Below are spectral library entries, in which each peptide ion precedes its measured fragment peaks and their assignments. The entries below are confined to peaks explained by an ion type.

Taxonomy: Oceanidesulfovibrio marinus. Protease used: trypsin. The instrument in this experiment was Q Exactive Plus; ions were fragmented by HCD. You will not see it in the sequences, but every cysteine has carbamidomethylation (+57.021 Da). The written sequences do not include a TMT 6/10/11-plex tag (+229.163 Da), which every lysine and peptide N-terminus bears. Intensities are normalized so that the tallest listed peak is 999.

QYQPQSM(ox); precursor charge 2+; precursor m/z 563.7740
101.071  38 imm(Q); 136.075  52 imm(Y)
166.053  453 y1; 189.087  215 y2-CH4SO
198.123  48 int(QP-CO); 226.118  359 int(QP)
230.170  145 whole tag; 235.075  79 y2-H2O
253.085  660 y2; 313.150  82 int(PQS)
330.233  46 a1; 358.228  271 b1
364.116  28 y3-NH3; 460.185  47 y4-H2O
461.171  39 y4-NH3; 478.196  201 y4
493.297  66 a2; 521.291  393 b2
621.355  213 a3; 649.350  999 b3
846.467  68 a5; 874.461  198 b5
961.494  34 b6
Confidence in the match: 98%